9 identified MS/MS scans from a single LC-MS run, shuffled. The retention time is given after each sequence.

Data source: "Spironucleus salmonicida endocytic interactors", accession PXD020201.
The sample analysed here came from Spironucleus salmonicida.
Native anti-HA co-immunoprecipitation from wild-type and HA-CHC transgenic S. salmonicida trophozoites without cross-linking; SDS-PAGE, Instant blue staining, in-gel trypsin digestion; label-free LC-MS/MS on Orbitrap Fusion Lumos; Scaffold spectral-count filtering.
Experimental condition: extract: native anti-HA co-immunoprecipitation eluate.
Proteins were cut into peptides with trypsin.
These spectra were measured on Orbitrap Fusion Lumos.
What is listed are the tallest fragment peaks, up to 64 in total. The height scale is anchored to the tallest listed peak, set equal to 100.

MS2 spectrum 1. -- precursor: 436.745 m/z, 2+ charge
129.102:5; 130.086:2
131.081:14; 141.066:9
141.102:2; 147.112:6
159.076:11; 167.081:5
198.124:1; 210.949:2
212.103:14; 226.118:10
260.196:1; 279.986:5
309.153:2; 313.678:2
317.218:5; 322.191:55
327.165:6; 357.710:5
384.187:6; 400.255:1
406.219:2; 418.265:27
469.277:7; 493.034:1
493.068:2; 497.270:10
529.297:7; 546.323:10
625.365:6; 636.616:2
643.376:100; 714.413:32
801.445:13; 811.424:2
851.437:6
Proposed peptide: ASAPQTGLK (0.99)
Fragment assignments:
* 129.102 = y1-H2O
* 130.086 = y1-NH3
* 131.081 = a2
* 141.066 = b2-H2O
* 147.112 = y1
* 159.076 = b2
* 198.124 = internal PQ-CO
* 212.103 = b3-H2O
* 226.118 = internal PQ
* 260.196 = y2
* 309.153 = b4-H2O
* 313.678 = y6-NH3(2+)
* 317.218 = y3
* 322.191 = y6(2+)
* 327.165 = b4
* 357.710 = y7(2+)
* 384.187 = internal SAPQ
* 400.255 = y4-H2O
* 418.265 = y4
* 497.270 = internal PQTGL
* 529.297 = y5-NH3
* 546.323 = y5
* 625.365 = y6-H2O
* 643.376 = y6
* 714.413 = y7
* 801.445 = y8
Recorded at 15.3 min

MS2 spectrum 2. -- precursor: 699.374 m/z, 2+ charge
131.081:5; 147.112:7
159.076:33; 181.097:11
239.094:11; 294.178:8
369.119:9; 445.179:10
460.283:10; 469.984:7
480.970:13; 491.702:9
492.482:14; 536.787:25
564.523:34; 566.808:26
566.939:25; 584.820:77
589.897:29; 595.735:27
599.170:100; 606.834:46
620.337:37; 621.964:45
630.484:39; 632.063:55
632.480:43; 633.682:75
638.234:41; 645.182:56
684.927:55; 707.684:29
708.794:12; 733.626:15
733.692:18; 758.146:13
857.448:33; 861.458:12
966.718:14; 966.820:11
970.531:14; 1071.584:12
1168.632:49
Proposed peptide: SAAPTLYAYGKQK (0.99)
Fragment assignments:
* 131.081 = a2
* 147.112 = y1
* 159.076 = b2
* 460.283 = y4
* 584.820 = y10(2+)
* 620.337 = y11(2+)
* 857.448 = y7
* 970.531 = y8
* 1071.584 = y9
* 1168.632 = y10
Recorded at 20.4 min

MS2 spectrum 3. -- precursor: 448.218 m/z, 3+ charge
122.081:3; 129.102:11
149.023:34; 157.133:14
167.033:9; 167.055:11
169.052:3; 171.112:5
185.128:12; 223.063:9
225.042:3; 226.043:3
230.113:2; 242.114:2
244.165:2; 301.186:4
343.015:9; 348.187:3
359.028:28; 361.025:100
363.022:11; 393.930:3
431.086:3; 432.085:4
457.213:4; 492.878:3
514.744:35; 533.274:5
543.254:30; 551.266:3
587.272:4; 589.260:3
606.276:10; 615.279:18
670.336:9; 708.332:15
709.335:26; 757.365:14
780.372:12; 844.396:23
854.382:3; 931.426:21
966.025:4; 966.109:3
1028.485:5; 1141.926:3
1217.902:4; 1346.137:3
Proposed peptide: IGSGPSSSHTMGPK (0.99)
Fragment assignments:
* 129.102 = y1-H2O
* 171.112 = b2
* 242.114 = internal SGP
* 244.165 = y2
* 301.186 = y3
* 457.213 = y9-H2O(2+)
* 514.744 = y10(2+)
* 533.274 = y5
* 543.254 = y11(2+)
* 606.276 = y13-H2O(2+)
* 615.279 = y13(2+)
* 670.336 = y6
* 757.365 = y7
* 844.396 = y8
* 931.426 = y9
* 1028.485 = y10
Recorded at 14.9 min

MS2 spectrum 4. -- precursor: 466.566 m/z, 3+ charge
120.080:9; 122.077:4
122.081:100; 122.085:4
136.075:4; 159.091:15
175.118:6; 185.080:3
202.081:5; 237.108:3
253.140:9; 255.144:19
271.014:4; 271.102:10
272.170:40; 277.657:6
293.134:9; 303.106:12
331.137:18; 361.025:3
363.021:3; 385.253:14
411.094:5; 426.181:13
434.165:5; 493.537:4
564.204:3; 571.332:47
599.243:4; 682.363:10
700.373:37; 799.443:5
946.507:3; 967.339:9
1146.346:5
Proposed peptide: NSSYFVEWIPR (0.99)
Fragment assignments:
* 120.080 = immonium F
* 136.075 = immonium Y
* 159.091 = immonium W
* 175.118 = y1
* 202.081 = b2
* 255.144 = y2-NH3
* 271.102 = b3-H2O
* 272.170 = y2
* 277.657 = y4-NH3(2+)
* 385.253 = y3
* 434.165 = b4-H2O
* 571.332 = y4
* 599.243 = b5
* 682.363 = y5-H2O
* 700.373 = y5
* 799.443 = y6
* 946.507 = y7
Recorded at 33.5 min

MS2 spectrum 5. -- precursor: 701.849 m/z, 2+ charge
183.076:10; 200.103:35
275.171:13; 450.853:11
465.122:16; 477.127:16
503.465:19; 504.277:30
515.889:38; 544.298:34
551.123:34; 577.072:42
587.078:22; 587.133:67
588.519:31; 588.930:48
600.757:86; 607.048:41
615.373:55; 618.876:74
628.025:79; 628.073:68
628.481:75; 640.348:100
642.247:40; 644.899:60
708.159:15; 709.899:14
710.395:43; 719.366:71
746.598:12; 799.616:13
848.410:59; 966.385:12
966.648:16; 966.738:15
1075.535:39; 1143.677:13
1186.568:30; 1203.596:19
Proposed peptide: AQQNLESQTQQK (0.99)
Fragment assignments:
* 183.076 = b2-NH3
* 200.103 = b2
* 275.171 = y2
* 504.277 = y4
* 719.366 = y6
* 848.410 = y7
* 1075.535 = y9
* 1186.568 = y10-NH3
* 1203.596 = y10
Recorded at 13.9 min

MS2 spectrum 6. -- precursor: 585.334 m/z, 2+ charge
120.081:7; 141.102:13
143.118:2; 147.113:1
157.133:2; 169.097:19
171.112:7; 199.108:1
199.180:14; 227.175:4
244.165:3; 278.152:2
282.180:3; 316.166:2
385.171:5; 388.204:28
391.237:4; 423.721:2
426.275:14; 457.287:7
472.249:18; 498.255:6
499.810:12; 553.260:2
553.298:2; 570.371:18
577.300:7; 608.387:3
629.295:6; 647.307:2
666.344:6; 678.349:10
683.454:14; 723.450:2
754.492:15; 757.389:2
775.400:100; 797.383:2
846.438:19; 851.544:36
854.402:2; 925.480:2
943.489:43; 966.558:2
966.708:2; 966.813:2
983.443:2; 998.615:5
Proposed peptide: LLPAPTGELMK (0.99)
Fragment assignments:
* 141.102 = internal PA-CO
* 147.113 = y1
* 169.097 = internal PA
* 171.112 = internal PT-CO
* 199.108 = internal PT
* 199.180 = a2
* 227.175 = b2
* 278.152 = y2
* 282.180 = internal LPA
* 385.171 = internal PTGE
* 388.204 = y7(2+)
* 391.237 = y3
* 423.721 = y8(2+)
* 472.249 = y9(2+)
* 498.255 = internal PTGEL
* 553.260 = internal PAPTGE
* 577.300 = y5
* 629.295 = internal PTGELM
* 678.349 = y6
* 757.389 = y7-H2O
* 775.400 = y7
* 846.438 = y8
* 925.480 = y9-H2O
* 943.489 = y9
Recorded at 27.8 min

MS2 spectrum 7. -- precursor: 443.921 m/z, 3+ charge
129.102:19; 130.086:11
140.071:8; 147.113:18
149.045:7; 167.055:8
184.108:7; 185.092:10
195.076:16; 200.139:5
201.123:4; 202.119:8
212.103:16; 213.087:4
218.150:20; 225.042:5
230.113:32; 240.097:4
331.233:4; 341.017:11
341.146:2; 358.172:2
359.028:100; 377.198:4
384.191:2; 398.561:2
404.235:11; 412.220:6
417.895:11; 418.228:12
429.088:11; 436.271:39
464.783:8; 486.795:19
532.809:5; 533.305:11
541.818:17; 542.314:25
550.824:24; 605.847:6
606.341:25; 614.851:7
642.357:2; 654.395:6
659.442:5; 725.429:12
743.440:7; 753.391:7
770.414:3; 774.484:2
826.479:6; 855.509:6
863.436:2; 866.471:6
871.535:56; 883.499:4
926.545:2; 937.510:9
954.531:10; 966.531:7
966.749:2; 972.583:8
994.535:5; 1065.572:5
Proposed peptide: TQQTPSRVTIAK (0.99)
Fragment assignments:
* 129.102 = y1-H2O
* 130.086 = y1-NH3
* 147.113 = y1
* 185.092 = internal PS
* 200.139 = y2-H2O
* 201.123 = y2-NH3
* 202.119 = a2
* 212.103 = b2-H2O
* 213.087 = b2-NH3
* 218.150 = y2
* 230.113 = b2
* 331.233 = y3
* 341.146 = b3-NH3
* 358.172 = b3
* 436.271 = y8(2+)
* 486.795 = y9(2+)
* 541.818 = y10-H2O(2+)
* 542.314 = y10-NH3(2+)
* 550.824 = y10(2+)
* 605.847 = y11-H2O(2+)
* 606.341 = y11-NH3(2+)
* 614.851 = y11(2+)
* 654.395 = internal PSRVTI
* 774.484 = y7
* 871.535 = y8
* 972.583 = y9
Recorded at 16.3 min

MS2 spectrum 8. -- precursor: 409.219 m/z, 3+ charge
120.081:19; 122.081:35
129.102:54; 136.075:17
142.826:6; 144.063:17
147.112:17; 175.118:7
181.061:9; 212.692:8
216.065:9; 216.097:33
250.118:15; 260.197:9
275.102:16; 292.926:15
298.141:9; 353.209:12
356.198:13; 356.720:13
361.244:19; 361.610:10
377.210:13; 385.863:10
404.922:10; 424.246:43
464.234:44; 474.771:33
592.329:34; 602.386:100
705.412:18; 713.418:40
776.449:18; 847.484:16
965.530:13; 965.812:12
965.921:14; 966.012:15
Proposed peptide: NYTAALKDTTK (0.99)
Fragment assignments:
* 129.102 = y1-H2O
* 136.075 = immonium Y
* 147.112 = y1
* 250.118 = a2
* 353.209 = y6(2+)
* 424.246 = y8(2+)
* 464.234 = y4
* 474.771 = y9(2+)
* 592.329 = y5
* 705.412 = y6
* 776.449 = y7
* 847.484 = y8
Recorded at 17.5 min

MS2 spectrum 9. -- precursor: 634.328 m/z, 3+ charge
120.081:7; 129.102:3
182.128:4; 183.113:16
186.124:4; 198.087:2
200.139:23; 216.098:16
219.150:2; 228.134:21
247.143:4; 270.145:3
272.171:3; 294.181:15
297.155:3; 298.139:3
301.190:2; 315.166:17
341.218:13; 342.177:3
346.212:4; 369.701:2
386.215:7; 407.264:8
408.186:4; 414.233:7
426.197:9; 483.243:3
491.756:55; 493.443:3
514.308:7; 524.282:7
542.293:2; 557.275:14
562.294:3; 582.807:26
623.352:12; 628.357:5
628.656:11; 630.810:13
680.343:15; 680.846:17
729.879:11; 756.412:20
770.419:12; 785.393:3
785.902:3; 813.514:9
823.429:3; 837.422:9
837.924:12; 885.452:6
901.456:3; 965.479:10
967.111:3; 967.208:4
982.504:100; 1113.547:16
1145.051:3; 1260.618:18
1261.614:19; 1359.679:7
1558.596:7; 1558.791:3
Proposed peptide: QVSQVVFMPEQNKNPR (0.99)
Fragment assignments:
* 120.081 = immonium F
* 198.087 = internal SQ-H2O
* 200.139 = a2
* 216.098 = internal SQ
* 219.150 = internal VF-CO
* 228.134 = b2
* 247.143 = internal VF
* 272.171 = y2
* 297.155 = b3-H2O
* 298.139 = b3-NH3
* 315.166 = b3
* 346.212 = internal VVF
* 386.215 = y3
* 414.233 = internal VSQV
* 426.197 = b4-NH3
* 483.243 = y8-NH3(2+)
* 491.756 = y8(2+)
* 514.308 = y4
* 524.282 = b5-H2O
* 542.293 = b5
* 557.275 = y9(2+)
* 623.352 = b6-H2O
* 628.357 = y5
* 628.656 = prec-NH3(3+)
* 630.810 = y10(2+)
* 680.343 = y11(2+)
* 680.846 = y11(2+)+i
* 729.879 = y12(2+)
* 756.412 = y6
* 770.419 = b7-H2O
* 785.393 = y13-NH3(2+)
* 837.422 = y14(2+)
* 837.924 = y14(2+)+i
* 885.452 = y7
* 901.456 = b8-H2O
* 965.479 = y8-NH3
* 982.504 = y8
* 1113.547 = y9
* 1260.618 = y10
* 1261.614 = y10+i
* 1359.679 = y11
Recorded at 24.0 min